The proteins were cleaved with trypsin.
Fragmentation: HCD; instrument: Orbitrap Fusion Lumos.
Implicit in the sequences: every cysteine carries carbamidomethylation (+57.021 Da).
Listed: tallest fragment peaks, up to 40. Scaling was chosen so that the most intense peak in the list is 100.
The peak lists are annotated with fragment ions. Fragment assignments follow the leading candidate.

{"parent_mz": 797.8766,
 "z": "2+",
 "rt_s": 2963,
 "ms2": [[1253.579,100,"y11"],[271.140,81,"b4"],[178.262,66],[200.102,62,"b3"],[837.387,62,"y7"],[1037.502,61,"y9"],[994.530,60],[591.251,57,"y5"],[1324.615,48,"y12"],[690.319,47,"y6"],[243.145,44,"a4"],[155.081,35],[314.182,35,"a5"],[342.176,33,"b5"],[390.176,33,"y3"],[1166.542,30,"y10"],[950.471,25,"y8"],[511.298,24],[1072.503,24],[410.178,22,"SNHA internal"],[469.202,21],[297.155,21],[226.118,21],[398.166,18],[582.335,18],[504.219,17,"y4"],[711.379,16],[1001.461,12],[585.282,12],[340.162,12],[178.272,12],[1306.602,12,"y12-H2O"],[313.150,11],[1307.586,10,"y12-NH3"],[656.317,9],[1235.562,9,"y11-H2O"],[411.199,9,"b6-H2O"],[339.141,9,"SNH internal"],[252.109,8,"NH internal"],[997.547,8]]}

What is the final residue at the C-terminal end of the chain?
Tyrosine (Y)

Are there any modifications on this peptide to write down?
Modifications to report: none.

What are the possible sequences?
AGAAASESLFVSNHAY
Chance of being right: 0.99

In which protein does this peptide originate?
Fructose-bisphosphate aldolase (A0A2I3LTA4, Papio anubis), residues 353 to 368 (other genes whose proteins hold it: 1).

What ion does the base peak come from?
At m/z 1253.579: y11, corresponding to the last 11 residues (SESLFVSNHAY), charge 1+.

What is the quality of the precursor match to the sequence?
Since the calculated m/z is 797.8784, the error works out to -2.3 ppm.